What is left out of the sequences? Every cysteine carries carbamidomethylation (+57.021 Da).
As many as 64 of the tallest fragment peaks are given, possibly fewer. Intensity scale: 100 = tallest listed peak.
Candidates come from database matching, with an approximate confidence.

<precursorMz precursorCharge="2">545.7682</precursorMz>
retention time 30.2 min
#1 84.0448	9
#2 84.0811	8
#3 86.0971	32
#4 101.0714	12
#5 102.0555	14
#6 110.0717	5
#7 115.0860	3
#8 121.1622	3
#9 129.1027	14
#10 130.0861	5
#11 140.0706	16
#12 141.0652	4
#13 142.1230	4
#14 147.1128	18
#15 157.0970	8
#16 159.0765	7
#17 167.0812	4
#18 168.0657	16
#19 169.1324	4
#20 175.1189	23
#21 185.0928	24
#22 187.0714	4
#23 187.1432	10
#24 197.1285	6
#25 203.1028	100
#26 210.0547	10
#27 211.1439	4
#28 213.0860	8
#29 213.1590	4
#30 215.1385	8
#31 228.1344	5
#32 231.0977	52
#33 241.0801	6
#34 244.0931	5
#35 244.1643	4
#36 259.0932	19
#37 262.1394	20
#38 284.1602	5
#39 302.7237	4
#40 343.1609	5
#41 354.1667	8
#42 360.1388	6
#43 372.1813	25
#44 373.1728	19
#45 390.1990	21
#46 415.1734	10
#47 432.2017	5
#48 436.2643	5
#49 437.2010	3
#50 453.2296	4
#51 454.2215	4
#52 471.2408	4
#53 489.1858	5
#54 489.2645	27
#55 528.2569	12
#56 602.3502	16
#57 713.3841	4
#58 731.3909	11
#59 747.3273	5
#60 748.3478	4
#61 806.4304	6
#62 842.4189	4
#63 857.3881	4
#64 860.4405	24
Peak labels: 147.1128 (y1 +K), 262.1394 (y2 +D), 390.1990 (y3 +Q), 489.2645 (y4 +V), 602.3502 (y5 +I), 731.3909 (y6 +E), 860.4405 (y7 +E), 231.0977 (b2 +TE), 360.1388 (b3 +E), 489.1858 (b4 +E), 129.1027 (y1-H2O), 130.0861 (y1-NH3), 372.1813 (y3-H2O), 373.1728 (y3-NH3), 713.3841 (y6-H2O), 842.4189 (y7-H2O), 213.0860 (b2-H2O), 203.1028 (a2), 213.1590 (int(IV)), 228.1344 (int(VQ)), 241.0801 (int(EE-H2O)), 244.0931 (int(QD)), 259.0932 (int(EE)), 343.1609 (int(VQD)), 471.2408 (int(EEIV)), 84.0448 (imm. E-H2O), 84.0811 (imm. K-NH3), 86.0971 (imm. L/I), 101.0714 (imm. Q), 102.0555 (imm. E)
Sequences that fit:
1. TEEEIVQDK: almost certain
Formula: C45H75N11O20
Error: +2.6 ppm
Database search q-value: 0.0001
Protein match: Ras-associating domain-containing protein (lin-33, Q9TYQ5)
Residues: 8-16
Taxon: Caenorhabditis elegans
Stretches of unproven order: T1-E2

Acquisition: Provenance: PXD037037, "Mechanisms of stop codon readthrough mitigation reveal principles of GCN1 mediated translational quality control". Organisms in this study: Caenorhabditis elegans and Homo sapiens. Digested with trypsin. MS/MS on Q Exactive HF, fragmentation by HCD.